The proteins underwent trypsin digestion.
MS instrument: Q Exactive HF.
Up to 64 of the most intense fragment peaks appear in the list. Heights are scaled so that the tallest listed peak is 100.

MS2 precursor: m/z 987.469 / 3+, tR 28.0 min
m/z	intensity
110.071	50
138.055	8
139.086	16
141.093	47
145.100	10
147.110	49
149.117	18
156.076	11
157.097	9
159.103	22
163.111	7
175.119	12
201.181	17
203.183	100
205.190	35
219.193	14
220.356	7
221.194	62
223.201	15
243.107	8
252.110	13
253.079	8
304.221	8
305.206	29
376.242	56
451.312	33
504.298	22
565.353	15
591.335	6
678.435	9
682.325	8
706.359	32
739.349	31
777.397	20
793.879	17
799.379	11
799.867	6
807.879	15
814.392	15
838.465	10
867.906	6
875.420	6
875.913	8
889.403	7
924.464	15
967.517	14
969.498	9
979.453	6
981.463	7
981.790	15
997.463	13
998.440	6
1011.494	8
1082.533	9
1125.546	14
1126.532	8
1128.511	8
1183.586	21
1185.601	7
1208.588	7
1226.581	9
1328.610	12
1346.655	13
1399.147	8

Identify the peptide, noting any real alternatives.
(+304.21)-AQSDAFSNTHNHYTDEC(+57.02)LNK(+304.21)
Est. probability: 0.99

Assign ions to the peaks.
451.312 is y1, 565.353 is y2, 678.435 is y3, 838.465 is y4, 967.517 is y5, 1082.533 is y6, 1183.586 is y7, 1346.655 is y8, 799.379 is y10++, 867.906 is y11++, 376.242 is b1, 504.298 is b2, 591.335 is b3, 706.359 is b4, 777.397 is b5, 924.464 is b6, 1011.494 is b7, 1125.546 is b8, 1226.581 is b9, 682.325 is b10++, 739.349 is b11++, 807.879 is b12++, 889.403 is b13++, 997.463 is b15++, 1328.610 is y8-H2O, 1208.588 is b9-H2O, 981.463 is precursor-H2O+++, 981.790 is precursor-NH3+++, 110.071 is H immonium